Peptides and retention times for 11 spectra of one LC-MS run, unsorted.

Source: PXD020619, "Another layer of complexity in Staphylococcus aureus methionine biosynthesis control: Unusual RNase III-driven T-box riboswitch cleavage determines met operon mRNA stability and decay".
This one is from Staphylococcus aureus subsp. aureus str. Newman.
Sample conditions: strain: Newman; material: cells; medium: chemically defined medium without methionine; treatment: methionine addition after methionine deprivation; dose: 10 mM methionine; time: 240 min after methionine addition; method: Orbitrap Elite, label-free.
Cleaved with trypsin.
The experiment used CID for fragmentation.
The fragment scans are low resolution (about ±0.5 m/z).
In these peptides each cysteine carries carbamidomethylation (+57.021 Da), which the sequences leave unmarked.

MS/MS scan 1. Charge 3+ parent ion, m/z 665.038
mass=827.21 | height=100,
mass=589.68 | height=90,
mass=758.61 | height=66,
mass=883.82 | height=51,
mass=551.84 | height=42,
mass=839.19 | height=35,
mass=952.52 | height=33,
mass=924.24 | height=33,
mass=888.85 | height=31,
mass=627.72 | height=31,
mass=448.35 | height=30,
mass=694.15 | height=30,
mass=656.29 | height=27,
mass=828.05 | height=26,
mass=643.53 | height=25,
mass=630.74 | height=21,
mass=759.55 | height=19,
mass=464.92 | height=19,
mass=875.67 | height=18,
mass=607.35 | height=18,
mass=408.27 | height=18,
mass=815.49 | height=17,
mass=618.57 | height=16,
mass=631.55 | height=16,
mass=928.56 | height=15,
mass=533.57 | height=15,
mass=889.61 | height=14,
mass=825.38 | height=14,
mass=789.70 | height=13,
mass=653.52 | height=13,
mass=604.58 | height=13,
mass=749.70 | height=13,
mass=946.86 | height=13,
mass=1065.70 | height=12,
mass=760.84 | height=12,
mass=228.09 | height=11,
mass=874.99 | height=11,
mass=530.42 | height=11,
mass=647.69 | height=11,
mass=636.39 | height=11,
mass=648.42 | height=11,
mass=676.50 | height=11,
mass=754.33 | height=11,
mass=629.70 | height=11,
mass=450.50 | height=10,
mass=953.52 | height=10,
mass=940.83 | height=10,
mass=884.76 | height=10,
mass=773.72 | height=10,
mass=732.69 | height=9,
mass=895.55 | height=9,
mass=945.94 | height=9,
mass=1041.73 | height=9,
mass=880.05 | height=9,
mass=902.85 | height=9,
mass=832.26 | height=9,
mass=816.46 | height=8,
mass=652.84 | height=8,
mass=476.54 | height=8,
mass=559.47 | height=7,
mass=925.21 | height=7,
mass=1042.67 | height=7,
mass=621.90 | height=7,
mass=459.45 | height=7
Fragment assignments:
530.42  y(6)
643.53  y(7)
895.55  y(9)
448.35  y(9)²⁺
952.52  y(10)
1065.70  y(11)
533.57  y(11)²⁺
694.15  y(14)²⁺
827.21  y(16)²⁺
551.84  y(16)³⁺
883.82  y(17)²⁺
940.83  y(18)²⁺
627.72  y(18)³⁺
228.09  b(2)
607.35  b(5)
815.49  b(7)
408.27  b(7)²⁺
928.56  b(8)
464.92  b(8)²⁺
1041.73  b(9)
618.57  b(11)²⁺
732.69  b(13)²⁺
789.70  b(15)²⁺
839.19  b(16)²⁺
888.85  b(17)²⁺
924.24  b(18)²⁺
589.68  y(17)³⁺ or y(12)²⁺
758.61  y(15)²⁺ or y(8)
816.46  b(7) isotope
953.52  y(10) isotope
1042.67  b(9) isotope
Likeliest peptide: LNIHEAHILGHDLGGVVAK
Reliability: high
Recorded at 67.2 min

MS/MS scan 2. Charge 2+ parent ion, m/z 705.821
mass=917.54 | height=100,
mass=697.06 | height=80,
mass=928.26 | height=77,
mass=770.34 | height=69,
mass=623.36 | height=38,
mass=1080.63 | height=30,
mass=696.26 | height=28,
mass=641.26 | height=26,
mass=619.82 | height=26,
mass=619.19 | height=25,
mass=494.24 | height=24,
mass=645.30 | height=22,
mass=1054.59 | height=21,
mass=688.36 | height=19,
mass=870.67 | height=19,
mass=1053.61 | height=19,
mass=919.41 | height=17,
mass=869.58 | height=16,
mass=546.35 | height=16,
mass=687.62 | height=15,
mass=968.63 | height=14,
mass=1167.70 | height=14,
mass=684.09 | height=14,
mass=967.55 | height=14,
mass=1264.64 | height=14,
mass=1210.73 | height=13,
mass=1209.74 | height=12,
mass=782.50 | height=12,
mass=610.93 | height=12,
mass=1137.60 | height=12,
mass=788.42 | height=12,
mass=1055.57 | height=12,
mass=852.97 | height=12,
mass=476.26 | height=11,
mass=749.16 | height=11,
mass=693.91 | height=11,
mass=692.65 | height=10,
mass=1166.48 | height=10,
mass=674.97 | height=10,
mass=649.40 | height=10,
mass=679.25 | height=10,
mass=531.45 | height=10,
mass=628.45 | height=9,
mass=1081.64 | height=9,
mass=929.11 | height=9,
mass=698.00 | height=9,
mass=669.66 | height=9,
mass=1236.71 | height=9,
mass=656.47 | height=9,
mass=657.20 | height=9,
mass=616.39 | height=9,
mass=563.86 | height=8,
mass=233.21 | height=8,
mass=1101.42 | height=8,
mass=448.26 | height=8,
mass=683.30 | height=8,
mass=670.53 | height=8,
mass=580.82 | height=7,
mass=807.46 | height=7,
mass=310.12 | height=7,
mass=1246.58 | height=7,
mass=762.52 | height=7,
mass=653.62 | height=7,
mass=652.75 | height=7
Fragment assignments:
310.12  y(2)
623.36  y(5)
770.34  y(6)
917.54  y(7)
1080.63  y(8)
1137.60  y(9)
619.82  y(10)²⁺
494.24  b(5)
641.26  b(6)
788.42  b(7)
1101.42  b(10)
1264.64  b(11)
476.26  b(5)-H2O
1246.58  b(11)-H2O
697.06  precursor-H2O²⁺
1081.64  y(8) isotope
Likeliest peptide: GDTGYFFNQAYK
Reliability: high
Recorded at 73.9 min

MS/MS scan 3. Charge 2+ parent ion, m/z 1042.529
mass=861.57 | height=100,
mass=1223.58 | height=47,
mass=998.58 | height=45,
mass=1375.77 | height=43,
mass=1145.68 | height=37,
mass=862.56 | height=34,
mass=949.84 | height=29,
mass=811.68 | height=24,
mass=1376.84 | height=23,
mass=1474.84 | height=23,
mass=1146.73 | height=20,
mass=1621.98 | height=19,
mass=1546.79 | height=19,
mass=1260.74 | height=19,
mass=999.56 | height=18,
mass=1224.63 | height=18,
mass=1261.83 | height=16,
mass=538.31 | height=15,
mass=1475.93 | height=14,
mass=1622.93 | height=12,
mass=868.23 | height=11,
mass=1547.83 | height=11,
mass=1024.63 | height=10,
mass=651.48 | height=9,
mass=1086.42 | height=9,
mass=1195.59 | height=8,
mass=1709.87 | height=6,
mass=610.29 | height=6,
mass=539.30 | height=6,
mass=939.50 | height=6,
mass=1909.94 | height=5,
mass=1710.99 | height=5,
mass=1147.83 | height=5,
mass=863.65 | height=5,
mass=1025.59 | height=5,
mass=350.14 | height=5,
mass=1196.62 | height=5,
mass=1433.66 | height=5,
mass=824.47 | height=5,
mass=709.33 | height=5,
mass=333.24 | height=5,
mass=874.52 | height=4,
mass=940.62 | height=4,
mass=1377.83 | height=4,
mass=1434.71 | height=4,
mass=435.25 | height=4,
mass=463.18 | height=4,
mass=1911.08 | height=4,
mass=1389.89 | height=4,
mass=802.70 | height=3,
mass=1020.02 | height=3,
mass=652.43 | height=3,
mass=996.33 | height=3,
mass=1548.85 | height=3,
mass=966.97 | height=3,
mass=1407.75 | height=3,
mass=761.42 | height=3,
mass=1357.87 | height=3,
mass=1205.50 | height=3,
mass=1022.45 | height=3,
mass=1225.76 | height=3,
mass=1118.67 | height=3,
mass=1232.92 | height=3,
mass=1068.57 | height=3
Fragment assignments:
538.31  y(4)
651.48  y(5)
861.57  y(7)
998.58  y(8)
1145.68  y(9)
1260.74  y(10)
1375.77  y(11)
1474.84  y(12)
1621.98  y(13)
811.68  y(13)²⁺
868.23  y(14)²⁺
949.84  y(15)²⁺
350.14  b(3)
463.18  b(4)
610.29  b(5)
709.33  b(6)
824.47  b(7)
939.50  b(8)
1086.42  b(9)
1223.58  b(10)
1433.66  b(12)
1546.79  b(13)
1709.87  b(14)
1909.94  b(16)
1357.87  y(11)-H2O
1068.57  b(9)-H2O
1205.50  b(10)-H2O
435.25  a(4)
1195.59  a(10)
539.30  y(4) isotope
652.43  y(5) isotope
862.56  y(7) isotope
999.56  y(8) isotope
1146.73  y(9) isotope
1224.63  b(10) isotope
1261.83  y(10) isotope
1376.84  y(11) isotope
1434.71  b(12) isotope
1475.93  y(12) isotope
1547.83  b(13) isotope
1622.93  y(13) isotope
1710.99  b(14) isotope
1911.08  b(16) isotope
Likeliest peptide: ADYIFVDDFHPLIYTVR
Reliability: high
Recorded at 129.2 min

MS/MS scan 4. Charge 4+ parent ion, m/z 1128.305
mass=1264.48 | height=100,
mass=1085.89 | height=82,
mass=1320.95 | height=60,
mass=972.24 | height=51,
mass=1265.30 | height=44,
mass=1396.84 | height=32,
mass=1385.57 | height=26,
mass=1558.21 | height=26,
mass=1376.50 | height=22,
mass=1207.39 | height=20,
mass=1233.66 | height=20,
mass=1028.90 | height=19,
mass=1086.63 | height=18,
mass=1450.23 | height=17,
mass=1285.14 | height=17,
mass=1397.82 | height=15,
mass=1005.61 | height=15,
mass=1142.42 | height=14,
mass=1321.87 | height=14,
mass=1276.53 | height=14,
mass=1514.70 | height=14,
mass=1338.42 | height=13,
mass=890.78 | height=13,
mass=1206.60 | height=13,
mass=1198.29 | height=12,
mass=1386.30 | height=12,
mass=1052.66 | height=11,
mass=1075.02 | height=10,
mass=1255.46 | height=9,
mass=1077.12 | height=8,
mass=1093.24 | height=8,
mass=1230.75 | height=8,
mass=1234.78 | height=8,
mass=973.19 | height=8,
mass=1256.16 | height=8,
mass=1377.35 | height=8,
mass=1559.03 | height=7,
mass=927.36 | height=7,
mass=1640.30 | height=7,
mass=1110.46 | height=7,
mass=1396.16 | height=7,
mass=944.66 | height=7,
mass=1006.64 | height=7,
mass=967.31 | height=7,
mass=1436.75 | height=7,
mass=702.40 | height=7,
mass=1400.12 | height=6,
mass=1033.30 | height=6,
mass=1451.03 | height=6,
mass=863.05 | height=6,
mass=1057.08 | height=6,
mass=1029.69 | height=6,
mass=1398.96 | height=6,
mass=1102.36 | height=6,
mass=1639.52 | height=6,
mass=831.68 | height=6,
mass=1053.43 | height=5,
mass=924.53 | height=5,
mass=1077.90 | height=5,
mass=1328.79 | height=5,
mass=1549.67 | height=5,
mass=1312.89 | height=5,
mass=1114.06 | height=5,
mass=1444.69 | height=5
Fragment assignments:
702.40  y(6)
944.66  y(8)
890.78  y(15)²⁺
972.24  y(16)²⁺
1028.90  y(17)²⁺
1085.89  y(18)²⁺
1142.42  y(19)²⁺
1206.60  y(20)²⁺
1264.48  y(21)²⁺
1320.95  y(22)²⁺
1385.57  y(23)²⁺
1514.70  y(25)²⁺
1558.21  y(26)²⁺
1639.52  y(27)²⁺
1093.24  y(27)³⁺
1230.75  y(31)³⁺
1338.42  y(34)³⁺
1005.61  b(10)
1233.66  b(12)
1396.84  b(13)
1006.64  b(10) isotope
1234.78  b(12) isotope
1397.82  b(13) isotope
Likeliest peptide: SVQALANHAIDLYSEEEIDELNIYYSHYVSVLENKPTSR
Reliability: high
Recorded at 139.3 min

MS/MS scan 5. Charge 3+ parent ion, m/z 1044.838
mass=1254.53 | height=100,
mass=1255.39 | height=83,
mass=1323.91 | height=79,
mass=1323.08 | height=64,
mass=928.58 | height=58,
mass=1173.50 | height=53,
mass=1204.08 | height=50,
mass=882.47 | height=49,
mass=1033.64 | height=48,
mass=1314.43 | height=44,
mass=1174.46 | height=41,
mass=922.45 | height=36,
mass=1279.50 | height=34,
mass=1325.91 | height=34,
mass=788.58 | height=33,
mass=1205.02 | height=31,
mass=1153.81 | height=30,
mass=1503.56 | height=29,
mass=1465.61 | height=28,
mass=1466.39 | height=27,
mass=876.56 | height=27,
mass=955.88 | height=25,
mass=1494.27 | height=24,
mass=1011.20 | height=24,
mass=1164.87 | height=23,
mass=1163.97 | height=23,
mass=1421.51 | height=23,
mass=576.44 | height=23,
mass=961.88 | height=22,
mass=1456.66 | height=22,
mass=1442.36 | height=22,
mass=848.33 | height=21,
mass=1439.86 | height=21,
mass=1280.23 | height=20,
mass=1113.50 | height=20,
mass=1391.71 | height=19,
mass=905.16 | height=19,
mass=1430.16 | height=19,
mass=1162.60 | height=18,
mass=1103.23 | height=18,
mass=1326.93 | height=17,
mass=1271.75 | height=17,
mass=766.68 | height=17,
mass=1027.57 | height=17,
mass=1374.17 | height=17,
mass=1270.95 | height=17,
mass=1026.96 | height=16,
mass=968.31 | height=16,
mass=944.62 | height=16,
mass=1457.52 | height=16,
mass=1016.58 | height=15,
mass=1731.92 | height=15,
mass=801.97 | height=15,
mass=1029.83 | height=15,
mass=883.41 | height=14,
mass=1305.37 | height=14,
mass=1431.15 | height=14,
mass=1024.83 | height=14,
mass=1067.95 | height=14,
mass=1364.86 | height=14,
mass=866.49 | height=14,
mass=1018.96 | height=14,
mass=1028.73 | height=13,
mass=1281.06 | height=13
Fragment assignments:
576.44  y(6)
788.58  y(8)
944.62  y(9)
1162.60  y(11)
1325.91  y(12)
1204.08  y(22)²⁺
1254.53  y(23)²⁺
1113.50  b(10)
1271.75  b(12)
766.68  b(14)²⁺
848.33  b(15)²⁺
1173.50  b(20)²⁺
1279.50  b(22)²⁺
1430.16  b(25)²⁺
1465.61  b(26)²⁺
882.47  y(24)³⁺ or b(23)³⁺
1323.08  y(24)²⁺ or b(23)²⁺
1326.93  y(12) isotope
Likeliest peptide: SYTHHTTTAISAMEYIYFARPDSTIAGK
Reliability: high
Recorded at 89.0 min

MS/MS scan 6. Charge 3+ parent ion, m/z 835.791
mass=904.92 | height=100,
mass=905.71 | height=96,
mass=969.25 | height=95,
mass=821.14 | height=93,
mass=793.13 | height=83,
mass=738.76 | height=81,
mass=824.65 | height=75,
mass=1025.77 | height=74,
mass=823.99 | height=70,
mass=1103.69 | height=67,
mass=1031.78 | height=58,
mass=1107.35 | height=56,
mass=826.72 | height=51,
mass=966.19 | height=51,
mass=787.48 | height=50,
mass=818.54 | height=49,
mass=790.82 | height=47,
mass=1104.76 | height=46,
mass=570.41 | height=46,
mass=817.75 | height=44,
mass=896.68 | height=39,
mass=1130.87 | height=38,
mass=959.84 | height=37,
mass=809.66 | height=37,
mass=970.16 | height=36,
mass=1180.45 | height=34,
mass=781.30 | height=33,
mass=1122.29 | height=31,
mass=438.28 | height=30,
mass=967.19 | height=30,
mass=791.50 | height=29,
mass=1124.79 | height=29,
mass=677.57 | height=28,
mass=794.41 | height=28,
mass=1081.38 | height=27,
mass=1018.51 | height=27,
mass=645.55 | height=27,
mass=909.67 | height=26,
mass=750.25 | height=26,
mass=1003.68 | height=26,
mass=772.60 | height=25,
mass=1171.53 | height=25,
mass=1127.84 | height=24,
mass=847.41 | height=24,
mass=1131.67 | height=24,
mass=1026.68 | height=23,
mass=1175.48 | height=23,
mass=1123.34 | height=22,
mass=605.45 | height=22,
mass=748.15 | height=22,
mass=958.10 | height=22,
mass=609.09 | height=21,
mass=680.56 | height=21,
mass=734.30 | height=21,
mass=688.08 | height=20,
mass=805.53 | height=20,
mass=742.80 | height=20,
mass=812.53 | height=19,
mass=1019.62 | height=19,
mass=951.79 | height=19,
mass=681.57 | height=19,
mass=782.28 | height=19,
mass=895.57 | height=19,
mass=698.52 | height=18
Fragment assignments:
570.41  y(5)
698.52  y(6)
826.72  y(7)
1103.69  y(9)
609.09  y(10)²⁺
677.57  y(11)²⁺
790.82  y(13)²⁺
847.41  y(14)²⁺
969.25  y(16)²⁺
1025.77  y(17)²⁺
1107.35  y(18)²⁺
738.76  y(18)³⁺
793.13  y(19)³⁺
812.53  b(6)
645.55  b(10)²⁺
1081.38  b(17)²⁺
1130.87  b(18)²⁺
1180.45  b(19)²⁺
794.41  b(6)-H2O
895.57  b(14)-H2O²⁺
904.92  y(15)²⁺ or b(14)²⁺
1104.76  y(9) isotope
Likeliest peptide: EYYLKDIINHLNYKQPQVVK
Reliability: high
Recorded at 95.0 min

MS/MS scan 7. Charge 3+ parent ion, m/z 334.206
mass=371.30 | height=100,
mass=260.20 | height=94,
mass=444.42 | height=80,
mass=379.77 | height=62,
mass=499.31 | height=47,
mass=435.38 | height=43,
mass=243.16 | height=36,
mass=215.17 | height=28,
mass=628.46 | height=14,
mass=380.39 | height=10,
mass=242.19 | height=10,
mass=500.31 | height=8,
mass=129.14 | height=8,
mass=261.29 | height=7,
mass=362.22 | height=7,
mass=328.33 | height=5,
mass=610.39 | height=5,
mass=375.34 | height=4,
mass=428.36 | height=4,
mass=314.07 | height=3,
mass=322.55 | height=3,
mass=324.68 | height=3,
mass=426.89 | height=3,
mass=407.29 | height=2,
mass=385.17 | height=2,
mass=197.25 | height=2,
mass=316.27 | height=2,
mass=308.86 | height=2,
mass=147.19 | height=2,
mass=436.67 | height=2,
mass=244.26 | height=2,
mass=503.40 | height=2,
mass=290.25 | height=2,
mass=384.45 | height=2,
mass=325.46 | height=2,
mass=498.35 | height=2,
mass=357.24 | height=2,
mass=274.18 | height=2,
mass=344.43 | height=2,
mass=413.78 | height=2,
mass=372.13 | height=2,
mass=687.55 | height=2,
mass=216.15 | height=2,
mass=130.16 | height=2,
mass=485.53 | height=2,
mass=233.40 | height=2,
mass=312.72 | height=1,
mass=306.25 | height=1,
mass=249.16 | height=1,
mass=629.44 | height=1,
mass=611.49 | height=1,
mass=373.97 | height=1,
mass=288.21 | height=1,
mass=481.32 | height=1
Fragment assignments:
147.19  y(1)
260.20  y(2)
375.34  y(3)
503.40  y(4)
308.86  y(5)²⁺
379.77  y(7)²⁺
444.42  y(8)²⁺
243.16  b(2)
385.17  b(4)
371.30  b(7)²⁺
129.14  y(1)-H2O
242.19  y(2)-H2O
435.38  y(8)-H2O²⁺
362.22  b(7)-H2O²⁺
215.17  a(2)
Likeliest peptide: LEAAIKDLK
Reliability: high
Recorded at 34.1 min

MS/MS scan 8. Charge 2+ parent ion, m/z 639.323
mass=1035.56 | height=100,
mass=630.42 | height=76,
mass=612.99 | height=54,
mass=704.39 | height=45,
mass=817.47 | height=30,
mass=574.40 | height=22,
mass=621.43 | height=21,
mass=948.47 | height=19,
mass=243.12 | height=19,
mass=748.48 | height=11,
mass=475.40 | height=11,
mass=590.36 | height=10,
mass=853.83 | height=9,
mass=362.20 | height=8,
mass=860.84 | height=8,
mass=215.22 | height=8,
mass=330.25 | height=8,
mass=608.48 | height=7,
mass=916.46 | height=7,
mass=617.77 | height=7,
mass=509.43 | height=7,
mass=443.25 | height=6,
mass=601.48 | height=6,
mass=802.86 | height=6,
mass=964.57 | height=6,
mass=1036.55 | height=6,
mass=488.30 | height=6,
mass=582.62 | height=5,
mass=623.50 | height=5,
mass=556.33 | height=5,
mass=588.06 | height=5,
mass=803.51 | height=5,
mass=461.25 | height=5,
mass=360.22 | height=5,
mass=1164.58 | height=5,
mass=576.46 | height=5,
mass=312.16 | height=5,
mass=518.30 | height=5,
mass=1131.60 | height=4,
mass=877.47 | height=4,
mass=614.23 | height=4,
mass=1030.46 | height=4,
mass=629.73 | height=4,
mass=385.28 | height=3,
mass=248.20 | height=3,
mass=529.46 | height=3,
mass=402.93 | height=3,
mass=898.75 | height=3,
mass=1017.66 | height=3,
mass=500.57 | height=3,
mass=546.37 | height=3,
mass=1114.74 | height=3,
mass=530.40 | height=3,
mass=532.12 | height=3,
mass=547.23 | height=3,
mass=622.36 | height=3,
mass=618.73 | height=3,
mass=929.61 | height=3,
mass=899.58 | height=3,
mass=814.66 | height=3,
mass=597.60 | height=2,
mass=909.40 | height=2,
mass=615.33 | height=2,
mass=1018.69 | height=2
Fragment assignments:
248.20  y(2)
362.20  y(3)
475.40  y(4)
590.36  y(5)
704.39  y(6)
817.47  y(7)
948.47  y(8)
1035.56  y(9)
518.30  y(9)²⁺
1164.58  y(10)
243.12  b(2)
330.25  b(3)
461.25  b(4)
574.40  b(5)
803.51  b(7)
916.46  b(8)
1030.46  b(9)
1131.60  b(10)
312.16  b(3)-H2O
443.25  b(4)-H2O
556.33  b(5)-H2O
215.22  a(2)
546.37  a(5)
630.42  precursor-H2O²⁺
1036.55  y(9) isotope
Likeliest peptide: IESMLNDINTK
Reliability: high
Recorded at 63.7 min

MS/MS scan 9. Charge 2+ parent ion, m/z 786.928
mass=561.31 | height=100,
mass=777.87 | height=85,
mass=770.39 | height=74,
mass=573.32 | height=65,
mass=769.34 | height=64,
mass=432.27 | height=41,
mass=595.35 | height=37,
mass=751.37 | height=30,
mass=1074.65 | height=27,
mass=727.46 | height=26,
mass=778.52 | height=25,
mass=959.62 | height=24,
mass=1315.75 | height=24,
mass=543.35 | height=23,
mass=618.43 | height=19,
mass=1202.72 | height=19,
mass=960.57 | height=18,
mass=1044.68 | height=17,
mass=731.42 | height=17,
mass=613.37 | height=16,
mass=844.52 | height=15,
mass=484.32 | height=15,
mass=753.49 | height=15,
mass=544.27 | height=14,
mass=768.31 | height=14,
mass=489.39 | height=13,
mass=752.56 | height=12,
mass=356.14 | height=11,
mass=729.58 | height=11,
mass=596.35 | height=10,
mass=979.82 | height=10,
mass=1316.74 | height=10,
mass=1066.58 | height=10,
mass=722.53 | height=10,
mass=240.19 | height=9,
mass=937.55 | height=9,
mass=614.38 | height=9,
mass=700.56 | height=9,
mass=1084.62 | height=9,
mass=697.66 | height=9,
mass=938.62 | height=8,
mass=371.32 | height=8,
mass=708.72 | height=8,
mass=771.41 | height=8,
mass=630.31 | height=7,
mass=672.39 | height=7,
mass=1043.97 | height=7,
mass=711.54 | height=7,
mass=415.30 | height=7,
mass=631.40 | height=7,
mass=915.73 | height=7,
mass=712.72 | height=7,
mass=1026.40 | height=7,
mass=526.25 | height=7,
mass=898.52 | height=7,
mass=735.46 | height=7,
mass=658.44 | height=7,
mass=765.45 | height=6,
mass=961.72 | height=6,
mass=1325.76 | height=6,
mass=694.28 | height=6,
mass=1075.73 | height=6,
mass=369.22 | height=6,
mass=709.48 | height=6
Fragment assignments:
489.39  y(4)
618.43  y(5)
731.42  y(6)
844.52  y(7)
959.62  y(8)
1074.65  y(9)
1202.72  y(10)
1315.75  y(11)
658.44  y(11)²⁺
722.53  y(12)²⁺
371.32  b(3)
614.38  b(5)
1084.62  b(9)
1325.76  b(11)
240.19  b(2)-H2O
711.54  b(6)-H2O
937.55  b(8)-H2O
1066.58  b(9)-H2O
777.87  precursor-H2O²⁺
960.57  y(8) isotope
1075.73  y(9) isotope
1316.74  y(11) isotope
Likeliest peptide: EKLQDDLIELQTK
Reliability: high
Recorded at 75.0 min

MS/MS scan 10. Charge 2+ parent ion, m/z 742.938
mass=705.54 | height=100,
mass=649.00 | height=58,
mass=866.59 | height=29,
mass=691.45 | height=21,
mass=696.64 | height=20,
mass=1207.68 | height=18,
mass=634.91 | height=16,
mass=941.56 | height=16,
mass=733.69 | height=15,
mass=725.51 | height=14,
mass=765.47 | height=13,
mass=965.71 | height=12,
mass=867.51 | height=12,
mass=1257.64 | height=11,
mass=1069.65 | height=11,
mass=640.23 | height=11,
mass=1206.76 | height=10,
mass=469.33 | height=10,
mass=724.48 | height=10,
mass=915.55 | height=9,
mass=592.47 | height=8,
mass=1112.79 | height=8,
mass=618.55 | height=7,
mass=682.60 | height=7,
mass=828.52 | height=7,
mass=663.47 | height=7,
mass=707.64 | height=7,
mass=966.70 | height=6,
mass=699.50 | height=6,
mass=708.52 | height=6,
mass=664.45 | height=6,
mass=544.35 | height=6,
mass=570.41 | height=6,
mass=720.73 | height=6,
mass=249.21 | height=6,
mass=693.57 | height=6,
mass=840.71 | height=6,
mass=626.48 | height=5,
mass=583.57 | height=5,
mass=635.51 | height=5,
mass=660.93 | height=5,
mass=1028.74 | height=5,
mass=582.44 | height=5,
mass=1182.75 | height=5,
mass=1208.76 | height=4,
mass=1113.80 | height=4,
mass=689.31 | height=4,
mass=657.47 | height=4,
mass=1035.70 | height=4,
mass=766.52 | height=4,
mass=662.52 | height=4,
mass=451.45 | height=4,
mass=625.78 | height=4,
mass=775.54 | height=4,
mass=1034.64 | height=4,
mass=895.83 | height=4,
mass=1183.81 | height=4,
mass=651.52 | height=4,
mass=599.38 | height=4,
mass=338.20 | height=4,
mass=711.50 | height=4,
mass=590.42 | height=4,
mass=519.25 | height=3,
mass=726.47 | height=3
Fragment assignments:
544.35  y(5)
657.47  y(6)
915.55  y(8)
1028.74  y(9)
1257.64  y(11)
693.57  y(12)²⁺
570.41  b(5)
699.50  b(6)
828.52  b(7)
941.56  b(8)
1069.65  b(9)
592.47  b(10)²⁺
649.00  b(11)²⁺
705.54  b(12)²⁺
Likeliest peptide: VKTQIEELKNILG
Reliability: high
Recorded at 85.3 min

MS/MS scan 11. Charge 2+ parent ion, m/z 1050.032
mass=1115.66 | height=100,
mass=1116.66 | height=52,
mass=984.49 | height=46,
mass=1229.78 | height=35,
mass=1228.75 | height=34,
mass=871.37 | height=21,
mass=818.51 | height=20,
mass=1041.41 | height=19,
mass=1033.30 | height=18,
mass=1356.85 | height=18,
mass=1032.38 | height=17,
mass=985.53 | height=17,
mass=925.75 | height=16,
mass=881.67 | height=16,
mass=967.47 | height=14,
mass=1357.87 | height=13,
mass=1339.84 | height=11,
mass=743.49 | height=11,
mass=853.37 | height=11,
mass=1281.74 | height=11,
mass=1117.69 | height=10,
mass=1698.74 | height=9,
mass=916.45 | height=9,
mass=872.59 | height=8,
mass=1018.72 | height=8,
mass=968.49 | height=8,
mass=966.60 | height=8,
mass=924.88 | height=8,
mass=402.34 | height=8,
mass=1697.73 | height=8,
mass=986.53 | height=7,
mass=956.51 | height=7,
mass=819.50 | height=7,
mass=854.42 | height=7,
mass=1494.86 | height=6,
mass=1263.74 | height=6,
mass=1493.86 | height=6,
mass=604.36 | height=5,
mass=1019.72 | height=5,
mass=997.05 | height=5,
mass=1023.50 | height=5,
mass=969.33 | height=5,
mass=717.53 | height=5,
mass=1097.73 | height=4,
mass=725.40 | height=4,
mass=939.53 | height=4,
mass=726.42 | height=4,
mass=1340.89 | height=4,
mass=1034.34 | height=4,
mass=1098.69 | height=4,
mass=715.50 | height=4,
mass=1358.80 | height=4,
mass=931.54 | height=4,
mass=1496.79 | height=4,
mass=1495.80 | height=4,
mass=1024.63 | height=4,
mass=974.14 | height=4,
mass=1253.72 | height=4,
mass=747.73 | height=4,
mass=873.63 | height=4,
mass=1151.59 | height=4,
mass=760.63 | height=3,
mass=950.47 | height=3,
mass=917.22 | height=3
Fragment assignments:
402.34  y(3)
604.36  y(5)
717.53  y(6)
818.51  y(7)
931.54  y(8)
1018.72  y(9)
1115.66  y(10)
1228.75  y(11)
1356.85  y(12)
1493.86  y(13)
747.73  y(13)²⁺
881.67  y(16)²⁺
743.49  b(7)
871.37  b(8)
984.49  b(9)
1281.74  b(12)
1495.80  b(14)
1097.73  y(10)-H2O
1339.84  y(12)-NH3
725.40  b(7)-H2O
966.60  b(9)-H2O
967.47  b(9)-NH3
1151.59  b(11)-NH3
1263.74  b(12)-H2O
715.50  a(7)
956.51  a(9)
1253.72  a(12)
853.37  b(8)-H2O or y(15)²⁺
1041.41  precursor-H2O²⁺
819.50  y(7) isotope
968.49  b(9)-NH3 isotope
985.53  b(9) isotope
1019.72  y(9) isotope
1116.66  y(10) isotope
1340.89  y(12)-NH3 isotope
1357.87  y(12) isotope
1496.79  b(14) isotope
Likeliest peptide: YSSGPNHQLPSITLSDNLR
Reliability: high
Recorded at 73.0 min